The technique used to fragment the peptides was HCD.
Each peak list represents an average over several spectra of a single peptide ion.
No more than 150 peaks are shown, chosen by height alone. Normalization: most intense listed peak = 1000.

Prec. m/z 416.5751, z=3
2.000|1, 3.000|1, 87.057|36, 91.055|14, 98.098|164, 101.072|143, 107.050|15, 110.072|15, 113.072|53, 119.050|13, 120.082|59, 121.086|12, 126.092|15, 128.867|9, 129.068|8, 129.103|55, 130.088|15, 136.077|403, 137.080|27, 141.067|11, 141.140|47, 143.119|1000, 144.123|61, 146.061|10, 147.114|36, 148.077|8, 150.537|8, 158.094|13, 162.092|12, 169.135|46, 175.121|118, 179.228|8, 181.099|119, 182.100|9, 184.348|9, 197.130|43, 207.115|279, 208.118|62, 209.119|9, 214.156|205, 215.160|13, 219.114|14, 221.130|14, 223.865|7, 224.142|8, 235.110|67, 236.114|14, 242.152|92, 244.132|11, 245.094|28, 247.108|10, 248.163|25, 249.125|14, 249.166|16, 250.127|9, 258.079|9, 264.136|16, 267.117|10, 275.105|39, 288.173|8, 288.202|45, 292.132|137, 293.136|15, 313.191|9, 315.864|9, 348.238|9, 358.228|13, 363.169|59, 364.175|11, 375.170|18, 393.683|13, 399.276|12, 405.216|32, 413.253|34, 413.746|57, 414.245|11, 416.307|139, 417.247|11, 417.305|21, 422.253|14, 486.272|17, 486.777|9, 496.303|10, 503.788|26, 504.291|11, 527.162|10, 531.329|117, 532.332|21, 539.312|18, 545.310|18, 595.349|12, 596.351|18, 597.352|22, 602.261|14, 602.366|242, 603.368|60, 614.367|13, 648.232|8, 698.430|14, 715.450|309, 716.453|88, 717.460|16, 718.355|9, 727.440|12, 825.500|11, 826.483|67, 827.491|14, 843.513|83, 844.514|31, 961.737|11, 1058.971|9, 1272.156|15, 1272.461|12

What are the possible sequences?
1. (cam)-LAYQLADKLR	99%

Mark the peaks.
101.072 (imm. Q), 136.077 (imm. Y), 137.080 (imm. Y M+1), 143.119 (a1), 144.123 (a1 M+1), 158.094 (y1-NH3), 175.121 (y1), 207.115 (internal AY-CO), 208.118 (internal AY-CO M+1), 209.119 (internal AY-CO M+2), 214.156 (a2), 215.160 (a2 M+1), 224.142 (b2-H2O), 235.110 (internal AY), 236.114 (internal AY M+1), 242.152 (b2), 244.132 (internal DK), 264.136 (internal YQ-CO), 288.202 (y2), 292.132 (internal YQ), 293.136 (internal YQ M+1), 313.191 (internal QLA), 358.228 (y6(2+)), 363.169 (internal AYQ), 364.175 (internal AYQ M+1), 399.276 (y3-NH3), 405.216 (b3), 413.253 (y7-H2O(2+)), 413.746 (y7-NH3(2+)), 414.245 (y7-NH3(2+) M+1), 422.253 (y7(2+)), 503.788 (y8(2+)), 504.291 (y8(2+) M+1), 531.329 (y4), 532.332 (y4 M+1), 539.312 (y9(2+)), 602.366 (y5), 603.368 (y5 M+1), 698.430 (y6-NH3), 715.450 (y6), 716.453 (y6 M+1), 717.460 (y6 M+2), 825.500 (y7-H2O), 826.483 (y7-NH3), 827.491 (y7-NH3 M+1), 843.513 (y7), 844.514 (y7 M+1)

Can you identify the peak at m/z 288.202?
The ion observed at m/z 288.202 is y2. It represents the last 2 residues (LR), charge 1+.

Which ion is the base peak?
The signal at m/z 143.119 corresponds to a1, namely the first residue (L), charge 1+, minus CO.